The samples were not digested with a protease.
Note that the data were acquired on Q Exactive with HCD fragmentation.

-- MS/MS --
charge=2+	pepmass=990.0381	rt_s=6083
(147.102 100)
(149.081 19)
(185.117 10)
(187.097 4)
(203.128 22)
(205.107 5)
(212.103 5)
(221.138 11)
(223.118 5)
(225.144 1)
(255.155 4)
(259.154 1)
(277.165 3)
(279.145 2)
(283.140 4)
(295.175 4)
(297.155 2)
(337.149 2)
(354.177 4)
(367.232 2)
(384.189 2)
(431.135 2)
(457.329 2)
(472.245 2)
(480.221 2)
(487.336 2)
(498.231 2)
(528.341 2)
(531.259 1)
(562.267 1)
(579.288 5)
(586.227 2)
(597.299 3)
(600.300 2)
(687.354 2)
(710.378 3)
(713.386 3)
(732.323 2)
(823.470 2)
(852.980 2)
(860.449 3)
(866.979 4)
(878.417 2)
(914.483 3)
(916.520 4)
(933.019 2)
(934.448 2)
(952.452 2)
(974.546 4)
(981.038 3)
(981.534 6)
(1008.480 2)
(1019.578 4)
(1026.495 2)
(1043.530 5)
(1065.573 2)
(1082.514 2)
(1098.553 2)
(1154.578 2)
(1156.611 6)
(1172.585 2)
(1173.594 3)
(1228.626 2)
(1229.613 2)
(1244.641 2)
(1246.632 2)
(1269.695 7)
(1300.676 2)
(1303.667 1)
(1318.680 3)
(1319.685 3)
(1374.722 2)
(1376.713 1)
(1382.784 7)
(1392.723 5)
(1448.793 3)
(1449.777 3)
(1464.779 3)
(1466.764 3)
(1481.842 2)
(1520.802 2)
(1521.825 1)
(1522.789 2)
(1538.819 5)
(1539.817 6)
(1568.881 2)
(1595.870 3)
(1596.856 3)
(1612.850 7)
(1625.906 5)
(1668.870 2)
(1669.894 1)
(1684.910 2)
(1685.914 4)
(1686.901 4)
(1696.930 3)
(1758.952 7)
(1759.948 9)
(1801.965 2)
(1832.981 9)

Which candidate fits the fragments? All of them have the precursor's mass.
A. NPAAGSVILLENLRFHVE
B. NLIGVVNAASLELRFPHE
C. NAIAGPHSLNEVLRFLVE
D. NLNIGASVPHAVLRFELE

NPAAGSVILLENLRFHVE, choice A. Matches among the b and y ions: 23 for A, 2 for B, 3 for C and 2 for D.

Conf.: 0.99
Identified fragments: 212.103 (b2), 283.140 (b3), 297.155 (int(PAAG)), 337.149 (b4-NH3), 354.177 (b4), 384.189 (y3), 480.221 (b6-H2O), 498.231 (b6), 531.259 (y4), 579.288 (b7-H2O), 597.299 (b7), 687.354 (y5), 710.378 (b8), 823.470 (b9), 866.979 (b16++), 914.483 (y7), 916.520 (b17++), 933.019 (y17++), 981.038 (parent-H2O++), 981.534 (parent-NH3++), 1026.495 (y8-NH3), 1043.530 (y8), 1156.611 (y9), 1269.695 (y10), 1382.784 (y11), 1481.842 (y12), 1568.881 (y13), 1595.870 (b15), 1625.906 (y14), 1696.930 (y15)